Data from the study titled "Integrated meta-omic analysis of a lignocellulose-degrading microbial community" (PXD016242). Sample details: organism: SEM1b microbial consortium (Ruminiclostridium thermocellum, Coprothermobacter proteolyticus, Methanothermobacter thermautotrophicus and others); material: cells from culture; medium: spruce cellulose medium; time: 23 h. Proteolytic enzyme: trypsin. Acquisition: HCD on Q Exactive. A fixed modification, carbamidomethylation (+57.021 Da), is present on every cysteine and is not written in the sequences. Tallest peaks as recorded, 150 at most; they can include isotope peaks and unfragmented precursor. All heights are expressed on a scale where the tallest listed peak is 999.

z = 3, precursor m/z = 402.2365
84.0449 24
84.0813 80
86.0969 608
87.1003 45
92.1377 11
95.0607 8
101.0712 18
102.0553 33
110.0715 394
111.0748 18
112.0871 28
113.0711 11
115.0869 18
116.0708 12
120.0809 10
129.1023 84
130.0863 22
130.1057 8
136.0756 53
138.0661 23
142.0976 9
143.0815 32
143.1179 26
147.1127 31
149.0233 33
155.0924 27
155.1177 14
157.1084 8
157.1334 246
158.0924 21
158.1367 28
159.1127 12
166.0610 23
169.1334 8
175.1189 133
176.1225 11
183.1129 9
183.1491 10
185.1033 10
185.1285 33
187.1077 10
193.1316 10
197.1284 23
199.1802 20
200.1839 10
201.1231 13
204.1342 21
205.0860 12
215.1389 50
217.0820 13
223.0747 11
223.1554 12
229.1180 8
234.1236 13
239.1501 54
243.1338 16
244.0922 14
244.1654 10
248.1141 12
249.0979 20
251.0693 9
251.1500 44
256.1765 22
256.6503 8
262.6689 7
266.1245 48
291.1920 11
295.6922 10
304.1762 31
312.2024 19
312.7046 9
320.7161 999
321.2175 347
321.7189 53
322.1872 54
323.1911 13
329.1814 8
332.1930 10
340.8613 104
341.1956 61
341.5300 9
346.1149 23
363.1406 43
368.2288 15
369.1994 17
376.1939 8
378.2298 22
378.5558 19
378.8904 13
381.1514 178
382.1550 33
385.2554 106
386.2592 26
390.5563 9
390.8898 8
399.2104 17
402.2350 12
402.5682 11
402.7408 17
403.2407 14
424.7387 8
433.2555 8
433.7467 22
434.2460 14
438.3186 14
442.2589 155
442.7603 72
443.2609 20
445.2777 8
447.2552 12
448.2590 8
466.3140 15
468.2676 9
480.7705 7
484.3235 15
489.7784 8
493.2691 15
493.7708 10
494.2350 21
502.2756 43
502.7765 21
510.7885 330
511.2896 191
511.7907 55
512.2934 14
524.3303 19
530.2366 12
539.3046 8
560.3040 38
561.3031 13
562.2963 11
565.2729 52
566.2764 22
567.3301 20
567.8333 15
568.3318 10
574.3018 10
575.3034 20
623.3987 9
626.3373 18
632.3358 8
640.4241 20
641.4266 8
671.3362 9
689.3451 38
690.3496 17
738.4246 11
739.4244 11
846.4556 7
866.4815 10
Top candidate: ALHQDVRPLR [confident]
Intensity explained: 78%
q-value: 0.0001
Protein match: Homoserine O-acetyltransferase (metAA, A3DGI7)
Location: 28-37
Organism: Acetivibrio thermocellus
Neutral mass: 1203.688 Da
Stretches of unproven order: V6-R7, P8-L9
Peak labels: Imm-Q-NH3 = 84.0449, Imm-L/I = 86.0969, Imm-L/I iso1 = 87.1003, Imm-Q = 101.0712, Imm-H = 110.0715, Imm-H iso1 = 111.0748, Imm-R-NH3 = 112.0871, y1-H2O = 157.1084, a2 = 157.1334, y1-NH3 = 158.0924, a2 iso1 = 158.1367, y1 = 175.1189, y1 iso1 = 176.1225, b2 = 185.1285, y3++ = 193.1316, int. LH-CO = 223.1554, int. QD = 244.0922, int. LH = 251.1500, int. VR = 256.1765, y4-NH3++ = 262.6689, int. HQ = 266.1245, b3-H2O = 304.1762, y5-NH3++ = 312.2024, y5-NH3++ iso1 = 312.7046, y5++ = 320.7161, y5++ iso1 = 321.2175, y5++ iso2 = 321.7189, b3 = 322.1872, b3 iso1 = 323.1911, y8+++ = 340.8613, y8+++ iso1 = 341.1956, y8+++ iso2 = 341.5300, y3-NH3 = 368.2288, y6++ = 378.2298, y9+++ = 378.5558, y9+++ iso1 = 378.8904, int. HQD = 381.1514, int. HQD iso1 = 382.1550, y3 = 385.2554, y3 iso1 = 386.2592, precursor+++ = 402.2350, precursor+++ iso1 = 402.5682, y7-H2O++ = 433.2555, y7-NH3++ = 433.7467, y7-NH3++ iso1 = 434.2460, y7++ = 442.2589, y7++ iso1 = 442.7603, y7++ iso2 = 443.2609, int. VRPL = 466.3140, int. LHQD = 494.2350, y8-NH3++ = 502.2756, y8-NH3++ iso1 = 502.7765, y8++ = 510.7885, y8++ iso1 = 511.2896, y8++ iso2 = 511.7907, y8++ iso3 = 512.2934, y4-NH3 = 524.3303, b5 = 565.2729, b5 iso1 = 566.2764, y9++ = 567.3301, y9++ iso1 = 567.8333, y9++ iso2 = 568.3318, y5-NH3 = 623.3987, y5 = 640.4241, y5 iso1 = 641.4266, y6-NH3 = 738.4246, y6-NH3 iso1 = 739.4244, y7-NH3 = 866.4815